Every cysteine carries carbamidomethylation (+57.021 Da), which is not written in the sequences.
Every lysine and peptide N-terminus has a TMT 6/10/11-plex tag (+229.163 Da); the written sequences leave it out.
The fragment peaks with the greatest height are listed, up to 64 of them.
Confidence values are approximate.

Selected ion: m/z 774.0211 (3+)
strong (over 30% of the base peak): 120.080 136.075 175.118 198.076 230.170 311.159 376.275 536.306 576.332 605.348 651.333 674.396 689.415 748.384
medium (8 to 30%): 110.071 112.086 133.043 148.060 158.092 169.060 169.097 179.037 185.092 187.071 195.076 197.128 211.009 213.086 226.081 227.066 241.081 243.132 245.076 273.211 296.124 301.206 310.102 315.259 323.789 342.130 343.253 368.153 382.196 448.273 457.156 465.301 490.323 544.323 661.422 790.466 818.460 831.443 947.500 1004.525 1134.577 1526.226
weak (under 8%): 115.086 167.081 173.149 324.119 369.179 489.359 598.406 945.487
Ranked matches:
* AFQLEEGEET(+79.97)EPDCK, 99%
Mods: phosphorylation on T10 | Elemental formula: C90[13C]8H153N20[15N]2O38PS | Error: +1.3 ppm | Bonds covered: 11 of 14 | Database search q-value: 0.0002 | Protein match: Coilin (COIL, P38432) | Observed mass: 2319.041 Da | Residues whose order the peaks leave open: E8-E11
Ions assigned: 120.080 immonium F; 133.043 immonium C(cam); 230.170 cleaved tag; 273.211 a1; 301.206 b1; 324.119 internal EPD-H2O; 342.130 internal EPD; 376.275 y1; 448.273 b2; 536.306 y2; 576.332 b3; 651.333 y3; 661.422 a4; 689.415 b4; 748.384 y4; 790.466 a5; 818.460 b5; 947.500 b6; 1004.525 b7

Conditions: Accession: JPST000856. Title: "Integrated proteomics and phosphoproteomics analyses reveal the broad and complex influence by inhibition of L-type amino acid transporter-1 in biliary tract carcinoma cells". The material is from Homo sapiens. Sample conditions: strain: KKU-055; material: biliary tract cancer cells; extract: whole proteome. The digesting enzyme was trypsin. Instrument of acquisition: Q Exactive.